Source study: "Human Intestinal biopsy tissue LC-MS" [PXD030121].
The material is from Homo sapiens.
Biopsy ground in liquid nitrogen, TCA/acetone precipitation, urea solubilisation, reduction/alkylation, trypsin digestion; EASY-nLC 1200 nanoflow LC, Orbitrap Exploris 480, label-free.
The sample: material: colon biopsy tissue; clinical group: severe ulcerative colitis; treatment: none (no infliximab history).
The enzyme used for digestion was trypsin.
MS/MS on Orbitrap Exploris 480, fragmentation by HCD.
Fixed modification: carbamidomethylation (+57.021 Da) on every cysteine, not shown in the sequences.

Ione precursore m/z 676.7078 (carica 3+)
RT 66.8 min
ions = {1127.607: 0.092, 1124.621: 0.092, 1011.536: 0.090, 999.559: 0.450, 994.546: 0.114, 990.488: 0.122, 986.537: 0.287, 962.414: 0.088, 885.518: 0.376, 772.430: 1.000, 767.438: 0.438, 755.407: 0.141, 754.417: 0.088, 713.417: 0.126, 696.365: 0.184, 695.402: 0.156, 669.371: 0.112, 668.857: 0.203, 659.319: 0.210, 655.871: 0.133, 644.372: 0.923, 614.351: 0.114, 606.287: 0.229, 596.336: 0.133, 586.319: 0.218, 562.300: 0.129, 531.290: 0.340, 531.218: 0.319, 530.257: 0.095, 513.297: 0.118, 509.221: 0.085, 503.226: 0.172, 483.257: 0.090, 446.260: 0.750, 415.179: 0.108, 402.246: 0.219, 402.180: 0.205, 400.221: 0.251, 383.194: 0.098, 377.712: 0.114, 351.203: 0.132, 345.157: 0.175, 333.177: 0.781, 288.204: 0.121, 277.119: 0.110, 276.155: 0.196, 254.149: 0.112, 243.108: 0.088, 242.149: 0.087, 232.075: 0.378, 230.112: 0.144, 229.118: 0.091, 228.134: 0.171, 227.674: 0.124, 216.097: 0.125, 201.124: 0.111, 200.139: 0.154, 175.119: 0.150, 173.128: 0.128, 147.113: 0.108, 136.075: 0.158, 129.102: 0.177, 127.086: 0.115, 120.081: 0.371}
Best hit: LDK[Carbamyl]LTVTSQNLQLENLR (90%)
Molecular formula: C86H150N26O30
Cleavages seen: 14 of 16
Taxon: Homo sapiens
Residues whose order the peaks leave open: L1-D2, T7-S8
Fragment assignments:
| m/z | ion |
|---|---|
| 772.430 | y6 |
| 644.372 | y5 |
| 999.559 | y8 |
| 885.518 | y7 |
| 531.290 | y4 |
| 400.221 | b3 |
| 402.246 | y3 |
| 695.402 | b6-H2O |
| 175.119 | y1 |
| 755.407 | y6-NH3 |
| 596.336 | b5-H2O |
| 713.417 | b6 |
| 288.204 | y2 |
| 513.297 | b4 |
| 614.351 | b5 |
| 377.712 | y6-H2O^2 |
| 201.124 | a2 |
| 383.194 | b3-NH3 |
| 1127.607 | y9 |
| 229.118 | b2 |
| 1011.536 | b9-H2O |
| 754.417 | y6-H2O |